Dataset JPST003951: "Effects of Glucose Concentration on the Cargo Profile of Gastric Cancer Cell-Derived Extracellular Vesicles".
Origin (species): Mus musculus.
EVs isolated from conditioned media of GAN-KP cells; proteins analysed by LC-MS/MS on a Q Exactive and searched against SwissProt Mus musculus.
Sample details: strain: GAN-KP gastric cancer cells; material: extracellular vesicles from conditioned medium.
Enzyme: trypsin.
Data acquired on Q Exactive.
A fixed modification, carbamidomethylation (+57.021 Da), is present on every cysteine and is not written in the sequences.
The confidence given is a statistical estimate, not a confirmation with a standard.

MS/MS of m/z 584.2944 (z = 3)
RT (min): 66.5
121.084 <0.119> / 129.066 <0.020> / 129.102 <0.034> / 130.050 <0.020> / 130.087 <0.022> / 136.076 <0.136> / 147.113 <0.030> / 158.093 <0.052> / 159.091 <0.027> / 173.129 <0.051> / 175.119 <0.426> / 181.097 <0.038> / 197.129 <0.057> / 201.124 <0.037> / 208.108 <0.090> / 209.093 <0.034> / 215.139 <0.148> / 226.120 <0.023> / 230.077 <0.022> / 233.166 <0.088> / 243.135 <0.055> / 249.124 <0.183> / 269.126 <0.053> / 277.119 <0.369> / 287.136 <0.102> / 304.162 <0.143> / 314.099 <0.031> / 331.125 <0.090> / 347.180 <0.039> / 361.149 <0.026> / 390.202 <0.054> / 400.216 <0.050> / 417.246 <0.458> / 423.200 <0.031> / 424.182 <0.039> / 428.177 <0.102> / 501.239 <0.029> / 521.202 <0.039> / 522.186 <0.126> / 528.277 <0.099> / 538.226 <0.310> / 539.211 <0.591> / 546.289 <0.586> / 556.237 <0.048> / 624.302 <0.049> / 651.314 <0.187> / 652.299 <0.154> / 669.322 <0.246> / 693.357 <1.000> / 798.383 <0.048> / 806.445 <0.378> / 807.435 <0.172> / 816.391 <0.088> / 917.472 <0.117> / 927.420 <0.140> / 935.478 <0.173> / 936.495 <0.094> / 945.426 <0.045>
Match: QPTNDLFEIFEIER (confidence 0.99)
Mods: none
Bonds covered: 10 of 13
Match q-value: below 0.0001
Source protein: Nephronectin (Npnt, Q91V88)
Position in protein: 390-403
Organism: Mus musculus
Neutral mass: 1749.861 Da
Fragment matches:
158.093,y1-17
175.119,y1
208.108,b2-18
209.093,b2-17
215.139,internal-EI-28
226.120,b2
230.077,internal-ND
243.135,internal-EI
249.124,internal-FE-28
277.119,internal-FE
287.136,y2-17
304.162,y2
331.125,internal-TND
347.180,y5^2
390.202,internal-LFE
400.216,y3-17
417.246,y3
423.200,b4-18
424.182,b4-17
428.177,internal-PTND
528.277,y4-18
538.226,b5-18
539.211,b5-17
546.289,y4
556.237,b5
651.314,b6-18
652.299,b6-17
669.322,b6
693.357,y5
798.383,b7-18
806.445,y6
816.391,b7
917.472,y7-18
927.420,b8-18
935.478,y7
945.426,b8